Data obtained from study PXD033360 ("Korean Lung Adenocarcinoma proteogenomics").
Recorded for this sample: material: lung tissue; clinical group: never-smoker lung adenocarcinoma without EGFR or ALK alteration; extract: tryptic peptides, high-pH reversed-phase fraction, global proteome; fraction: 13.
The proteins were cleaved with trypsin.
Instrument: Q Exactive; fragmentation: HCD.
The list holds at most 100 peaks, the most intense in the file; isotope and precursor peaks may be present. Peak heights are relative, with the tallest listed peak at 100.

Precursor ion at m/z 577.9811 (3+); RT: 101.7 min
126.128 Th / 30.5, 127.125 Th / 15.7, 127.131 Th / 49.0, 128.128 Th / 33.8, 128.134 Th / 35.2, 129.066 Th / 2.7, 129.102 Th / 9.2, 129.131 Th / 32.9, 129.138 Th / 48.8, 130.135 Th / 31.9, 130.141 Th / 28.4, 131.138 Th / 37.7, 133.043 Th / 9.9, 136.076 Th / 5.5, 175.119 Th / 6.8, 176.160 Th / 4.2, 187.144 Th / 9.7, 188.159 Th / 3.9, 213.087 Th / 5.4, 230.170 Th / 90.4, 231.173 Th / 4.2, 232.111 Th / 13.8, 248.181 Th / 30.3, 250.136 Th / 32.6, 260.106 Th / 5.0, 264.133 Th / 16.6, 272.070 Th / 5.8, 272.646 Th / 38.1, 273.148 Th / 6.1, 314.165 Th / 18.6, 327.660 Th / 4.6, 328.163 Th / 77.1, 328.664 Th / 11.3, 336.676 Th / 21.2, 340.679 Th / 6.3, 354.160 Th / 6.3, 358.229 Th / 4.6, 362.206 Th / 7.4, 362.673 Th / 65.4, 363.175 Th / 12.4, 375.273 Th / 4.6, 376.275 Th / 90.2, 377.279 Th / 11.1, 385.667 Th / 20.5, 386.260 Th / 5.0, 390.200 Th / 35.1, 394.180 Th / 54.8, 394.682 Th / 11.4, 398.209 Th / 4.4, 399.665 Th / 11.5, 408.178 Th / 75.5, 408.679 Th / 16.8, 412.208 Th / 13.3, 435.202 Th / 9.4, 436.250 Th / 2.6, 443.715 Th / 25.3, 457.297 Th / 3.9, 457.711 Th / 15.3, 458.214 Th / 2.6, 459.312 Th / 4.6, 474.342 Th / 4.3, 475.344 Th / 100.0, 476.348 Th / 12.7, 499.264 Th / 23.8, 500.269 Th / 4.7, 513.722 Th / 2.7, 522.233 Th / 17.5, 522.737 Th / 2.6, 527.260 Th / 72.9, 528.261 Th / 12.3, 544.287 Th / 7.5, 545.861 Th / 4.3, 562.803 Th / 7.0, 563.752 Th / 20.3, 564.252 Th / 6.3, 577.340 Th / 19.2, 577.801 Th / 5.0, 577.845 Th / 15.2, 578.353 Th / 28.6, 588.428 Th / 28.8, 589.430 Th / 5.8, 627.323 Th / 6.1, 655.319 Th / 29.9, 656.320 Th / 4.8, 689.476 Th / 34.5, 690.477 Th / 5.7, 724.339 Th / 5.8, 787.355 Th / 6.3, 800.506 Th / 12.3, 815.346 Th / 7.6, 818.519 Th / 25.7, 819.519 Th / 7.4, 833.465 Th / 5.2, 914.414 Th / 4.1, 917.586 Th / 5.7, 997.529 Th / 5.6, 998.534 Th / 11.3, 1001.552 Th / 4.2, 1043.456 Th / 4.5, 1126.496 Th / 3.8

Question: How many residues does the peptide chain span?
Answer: 10 residues in total.

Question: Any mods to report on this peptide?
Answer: Yes, as follows: a TMT 6/10/11-plex tag on the N-terminus, carbamidomethylation on C1, carbamidomethylation on C4 and a TMT 6/10/11-plex tag on K10.

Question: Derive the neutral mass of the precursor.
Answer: The neutral mass is 1730.921 Da, from (m/z − 1.00728) × 3.

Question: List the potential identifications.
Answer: [TMT6plex]-C[Carbamidomethyl]HQC[Carbamidomethyl]VETIVK[TMT6plex] 99%

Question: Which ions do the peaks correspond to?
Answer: 376.275 (y1) | 475.344 (y2) | 588.428 (y3) | 689.476 (y4) | 818.519 (y5) | 917.586 (y6) | 390.200 (b1) | 527.260 (b2) | 264.133 (b2++) | 655.319 (b3) | 328.163 (b3++) | 815.346 (b4) | 408.178 (b4++) | 914.414 (b5) | 457.711 (b5++) | 1043.456 (b6) | 522.233 (b6++) | 800.506 (y5-H2O) | 399.665 (b4-NH3++) | 513.722 (b6-NH3++) | 1126.496 (b7-H2O) | 563.752 (b7-H2O++) | 362.206 (a1) | 499.264 (a2) | 627.323 (a3) | 787.355 (a4) | 232.111 (internal C[Carbamidomethyl]V-CO) | 260.106 (internal C[Carbamidomethyl]V) | 133.043 (imm(C(cam))) | 230.170 (cleaved tag) | 126.128 (reporter) | 127.125 (reporter) | 127.131 (reporter) | 128.128 (reporter) | 128.134 (reporter) | 129.131 (reporter) | 129.138 (reporter) | 130.135 (reporter) | 130.141 (reporter) | 131.138 (reporter) | 231.173 (cleaved tag M+1) | 328.664 (b3++ M+1) | 377.279 (y1 M+1) | 408.679 (b4++ M+1) | 458.214 (b5++ M+1) | 476.348 (y2 M+1) | 500.269 (a2 M+1) | 522.737 (b6++ M+1) | 528.261 (b2 M+1) | 564.252 (b7-H2O++ M+1) | 589.430 (y3 M+1) | 656.320 (b3 M+1) | 690.477 (y4 M+1) | 819.519 (y5 M+1)

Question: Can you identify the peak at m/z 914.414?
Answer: mz=914.414; ion=b5; description=the first 5 residues (CHQCV), charge 1+